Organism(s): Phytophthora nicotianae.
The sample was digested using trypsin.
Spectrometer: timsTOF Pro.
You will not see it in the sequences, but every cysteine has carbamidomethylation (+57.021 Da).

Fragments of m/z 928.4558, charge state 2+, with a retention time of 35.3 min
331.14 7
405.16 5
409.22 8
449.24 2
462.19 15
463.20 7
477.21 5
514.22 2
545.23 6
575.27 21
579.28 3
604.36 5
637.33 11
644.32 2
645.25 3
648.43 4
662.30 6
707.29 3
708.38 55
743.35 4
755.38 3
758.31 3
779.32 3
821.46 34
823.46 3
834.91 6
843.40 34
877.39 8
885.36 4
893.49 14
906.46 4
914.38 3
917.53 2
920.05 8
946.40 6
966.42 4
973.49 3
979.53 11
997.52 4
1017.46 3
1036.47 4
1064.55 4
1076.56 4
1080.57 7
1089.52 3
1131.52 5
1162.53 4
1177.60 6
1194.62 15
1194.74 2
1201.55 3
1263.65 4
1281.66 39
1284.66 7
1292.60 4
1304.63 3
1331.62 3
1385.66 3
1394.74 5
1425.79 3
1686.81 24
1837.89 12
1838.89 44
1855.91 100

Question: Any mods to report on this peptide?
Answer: No, nothing to report.

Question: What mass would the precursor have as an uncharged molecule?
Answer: (m/z − 1.00728) × 2 = 1854.897 Da.

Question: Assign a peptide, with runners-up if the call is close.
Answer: AVCMISNTSAIAEVFSR (0.99)

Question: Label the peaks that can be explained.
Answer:
  1855.91 precursor
  708.38 y6
  1281.66 y12
  843.40 y15^2
  821.46 y7
  575.27 b5
  462.19 b4
  1194.62 y11
  637.33 y5
  979.53 y9
  877.39 b8
  409.22 y3
  331.14 b3
  1080.57 y10
  946.40 b9-H2O
  662.30 b6
  834.91 y15-NH3^2
  1177.60 y11-NH3
  1131.52 b11-NH3
  1394.74 y13
  1263.65 y12-H2O
  1017.46 b10-H2O
  1331.62 b13-NH3

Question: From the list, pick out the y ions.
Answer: y3, y5, y6, y7, y9, y10, y11, y12, y13 and y15.

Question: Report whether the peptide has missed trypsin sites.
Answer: No missed sites.